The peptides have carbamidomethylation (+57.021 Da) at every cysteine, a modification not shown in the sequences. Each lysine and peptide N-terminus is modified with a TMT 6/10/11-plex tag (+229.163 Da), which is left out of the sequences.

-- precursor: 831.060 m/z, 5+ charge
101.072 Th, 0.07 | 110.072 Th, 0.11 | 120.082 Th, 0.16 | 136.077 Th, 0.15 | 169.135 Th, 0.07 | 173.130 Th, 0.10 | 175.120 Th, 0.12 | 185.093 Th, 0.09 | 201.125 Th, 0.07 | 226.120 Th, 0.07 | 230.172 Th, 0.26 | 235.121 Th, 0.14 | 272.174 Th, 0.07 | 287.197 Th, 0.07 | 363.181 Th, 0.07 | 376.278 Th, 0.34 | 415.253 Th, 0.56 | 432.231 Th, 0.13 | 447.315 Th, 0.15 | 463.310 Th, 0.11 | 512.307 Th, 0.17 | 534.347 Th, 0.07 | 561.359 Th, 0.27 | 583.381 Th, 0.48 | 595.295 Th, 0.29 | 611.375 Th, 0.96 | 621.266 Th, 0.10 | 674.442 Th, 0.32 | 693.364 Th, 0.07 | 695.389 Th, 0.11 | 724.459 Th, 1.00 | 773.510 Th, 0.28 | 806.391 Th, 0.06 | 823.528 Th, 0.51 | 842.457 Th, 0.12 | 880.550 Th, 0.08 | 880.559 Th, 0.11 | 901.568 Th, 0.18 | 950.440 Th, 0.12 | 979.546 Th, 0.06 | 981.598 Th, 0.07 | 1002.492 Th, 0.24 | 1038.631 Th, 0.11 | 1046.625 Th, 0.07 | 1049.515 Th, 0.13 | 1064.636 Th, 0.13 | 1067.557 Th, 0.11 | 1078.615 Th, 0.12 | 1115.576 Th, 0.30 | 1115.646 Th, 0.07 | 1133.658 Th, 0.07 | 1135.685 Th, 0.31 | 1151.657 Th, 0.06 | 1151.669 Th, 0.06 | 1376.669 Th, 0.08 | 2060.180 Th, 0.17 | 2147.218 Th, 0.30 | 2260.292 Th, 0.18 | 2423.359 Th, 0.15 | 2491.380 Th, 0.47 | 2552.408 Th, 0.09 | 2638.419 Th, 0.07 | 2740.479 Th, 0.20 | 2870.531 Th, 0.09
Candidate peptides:
  GQPVLVGTTSIETSEYLSGLLDREQLPHQVLNAK (firm, 99%)
Bonds covered: 22 of 33 | Protein match: Protein translocase subunit SecA (secA, Q0K6N3) | Position in protein: 452-485 | Organism: Cupriavidus necator | Measured neutral mass: 4150.264 Da
Annotated peaks: {"imm Q": 101.072, "imm H": 110.072, "imm Y": 136.077, "internal SI-CO": 173.130, "internal SI": 201.125, "internal QP": 226.120, "whole tag": 230.172, "internal PH": 235.121, "b1": 287.197, "internal PHQ": 363.181, "y1": 376.278, "b2": 415.253, "y2": 447.315, "b3": 512.307, "y3": 561.359, "a4": 583.381, "b4": 611.375, "y4": 674.442, "b5": 724.459, "y5": 773.510, "b6": 823.528, "b7": 880.550, "y6": 901.568, "b8": 981.598, "y7": 1038.631, "b9-H2O": 1064.636, "y8": 1135.685, "b10-H2O": 1151.657, "y16": 2060.180, "y17": 2147.218, "y18": 2260.292, "y19": 2423.359, "y20": 2552.408, "y22": 2740.479}

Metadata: Derived from Cupriavidus necator H16. Recorded for this sample: strain: H16; material: cells. Proteins were proteolysed with trypsin. Run on Q Exactive. Fragment m/z values are singly charged equivalents where a charge could be assigned, and as recorded otherwise.